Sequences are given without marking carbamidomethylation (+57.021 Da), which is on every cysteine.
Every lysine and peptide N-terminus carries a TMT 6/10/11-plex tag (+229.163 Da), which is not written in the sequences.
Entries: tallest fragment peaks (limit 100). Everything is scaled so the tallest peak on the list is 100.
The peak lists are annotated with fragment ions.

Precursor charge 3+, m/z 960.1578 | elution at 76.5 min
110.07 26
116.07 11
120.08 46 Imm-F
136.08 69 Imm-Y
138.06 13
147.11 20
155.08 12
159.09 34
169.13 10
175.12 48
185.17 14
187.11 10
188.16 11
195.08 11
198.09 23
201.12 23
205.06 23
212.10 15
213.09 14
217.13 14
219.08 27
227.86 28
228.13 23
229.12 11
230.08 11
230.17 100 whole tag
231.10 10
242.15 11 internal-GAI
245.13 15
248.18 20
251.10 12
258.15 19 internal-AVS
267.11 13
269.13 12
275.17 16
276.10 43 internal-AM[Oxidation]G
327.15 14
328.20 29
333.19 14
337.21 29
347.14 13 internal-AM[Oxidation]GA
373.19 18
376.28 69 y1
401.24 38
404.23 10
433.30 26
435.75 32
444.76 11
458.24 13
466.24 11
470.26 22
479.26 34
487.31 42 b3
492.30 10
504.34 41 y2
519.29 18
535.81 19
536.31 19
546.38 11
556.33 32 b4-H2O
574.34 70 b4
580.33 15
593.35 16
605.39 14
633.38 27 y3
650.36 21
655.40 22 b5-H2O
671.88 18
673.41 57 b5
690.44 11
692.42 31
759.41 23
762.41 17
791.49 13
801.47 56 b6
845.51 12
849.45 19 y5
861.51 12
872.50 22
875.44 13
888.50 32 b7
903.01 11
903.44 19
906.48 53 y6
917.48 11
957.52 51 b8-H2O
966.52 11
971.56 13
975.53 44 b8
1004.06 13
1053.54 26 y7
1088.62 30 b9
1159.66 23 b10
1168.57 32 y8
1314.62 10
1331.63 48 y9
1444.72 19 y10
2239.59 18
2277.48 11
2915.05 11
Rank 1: SAVSVQSSLAM[Oxidation]GAIYDFGSEEQK
Estimated confidence: near certain, 99%
Modifications: oxidation on M11 | Theoretical neutral mass: 2877.4472 Da | Precursor error: +1.5 ppm | Share of listed intensity explained: 46% | Bonds covered: 17 of 22 | Taxon: Drosophila melanogaster | Measured neutral mass: 2877.452 Da | Residues whose order the peaks leave open: S1-V3, M11-A13, S19-E20

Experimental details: The origin of the sample is Drosophila melanogaster. Conditions of this sample: extract: iPOND streptavidin pull-down of EdU-labelled nascent chromatin; multiplexed conditions: EdU pulse and thymidine chase replicates. Digestion: trypsin. Peptide fragmentation: HCD.